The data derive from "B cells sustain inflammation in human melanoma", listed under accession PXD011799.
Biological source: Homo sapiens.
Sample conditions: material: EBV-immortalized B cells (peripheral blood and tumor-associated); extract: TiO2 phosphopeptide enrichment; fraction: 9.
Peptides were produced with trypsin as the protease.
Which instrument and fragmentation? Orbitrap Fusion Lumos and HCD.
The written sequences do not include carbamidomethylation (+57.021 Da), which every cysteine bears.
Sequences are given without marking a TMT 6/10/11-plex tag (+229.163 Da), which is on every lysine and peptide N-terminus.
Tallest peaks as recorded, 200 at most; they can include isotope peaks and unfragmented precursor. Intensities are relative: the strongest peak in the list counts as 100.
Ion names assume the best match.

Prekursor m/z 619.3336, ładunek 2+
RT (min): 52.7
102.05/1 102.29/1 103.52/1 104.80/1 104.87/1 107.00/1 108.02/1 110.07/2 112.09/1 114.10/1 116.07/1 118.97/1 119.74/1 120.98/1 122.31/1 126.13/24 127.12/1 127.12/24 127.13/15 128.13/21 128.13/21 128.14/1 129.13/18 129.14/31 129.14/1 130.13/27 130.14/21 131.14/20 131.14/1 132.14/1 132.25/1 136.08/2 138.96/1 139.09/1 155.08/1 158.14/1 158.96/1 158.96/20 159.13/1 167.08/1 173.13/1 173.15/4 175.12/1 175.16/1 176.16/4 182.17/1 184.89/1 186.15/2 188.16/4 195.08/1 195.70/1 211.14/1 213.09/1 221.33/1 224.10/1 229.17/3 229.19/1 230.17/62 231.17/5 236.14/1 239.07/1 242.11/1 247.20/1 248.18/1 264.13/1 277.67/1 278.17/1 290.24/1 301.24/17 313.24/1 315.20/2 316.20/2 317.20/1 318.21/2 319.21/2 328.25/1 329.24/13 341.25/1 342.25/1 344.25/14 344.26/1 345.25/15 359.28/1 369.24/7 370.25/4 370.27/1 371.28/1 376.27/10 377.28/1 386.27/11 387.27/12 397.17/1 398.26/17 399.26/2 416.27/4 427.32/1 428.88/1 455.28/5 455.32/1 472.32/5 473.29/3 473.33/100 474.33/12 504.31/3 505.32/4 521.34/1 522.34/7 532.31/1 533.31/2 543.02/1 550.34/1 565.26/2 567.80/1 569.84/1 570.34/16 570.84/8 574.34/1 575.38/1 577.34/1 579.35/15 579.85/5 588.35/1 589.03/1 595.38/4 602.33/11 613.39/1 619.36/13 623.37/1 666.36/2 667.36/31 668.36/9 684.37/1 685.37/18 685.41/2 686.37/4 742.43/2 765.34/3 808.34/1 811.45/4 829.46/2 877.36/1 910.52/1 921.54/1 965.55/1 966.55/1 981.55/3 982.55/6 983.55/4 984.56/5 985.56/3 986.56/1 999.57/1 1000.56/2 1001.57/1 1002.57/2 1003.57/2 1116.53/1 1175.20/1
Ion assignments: 376.27 [y1], 473.33 [y2], 588.35 [y3], 685.41 [y4], 742.43 [y5], 329.24 [b1], 765.34 [b5], 455.32 [y2-H2O], 811.45 [y6-H3PO4], 398.26 [b2-H3PO4], 455.28 [b3-H3PO4], 667.36 [b5-H3PO4], 301.24 [a1], 570.34 [parent-H3PO4(2+)], 155.08 [internal GP], 213.09 [internal PD], 230.17 [cleaved tag], 126.13 [reporter ion], 127.12 [reporter ion], 127.12 [reporter ion], 127.13 [reporter ion], 128.13 [reporter ion], 128.13 [reporter ion], 128.14 [reporter ion], 129.13 [reporter ion], 129.14 [reporter ion], 129.14 [reporter ion], 130.13 [reporter ion], 130.14 [reporter ion], 131.14 [reporter ion], 131.14 [reporter ion], 132.14 [reporter ion+i], 231.17 [cleaved tag+i], 377.28 [y1+i], 399.26 [b2-H3PO4+i], 474.33 [y2+i], 570.84 [parent-H3PO4(2+)+i], 668.36 [b5-H3PO4+i]
Ranked matches:
1. VS[Phospho]GPDPK | 80%
2. anything else | 20%
Precursor neutral mass: 1236.653 Da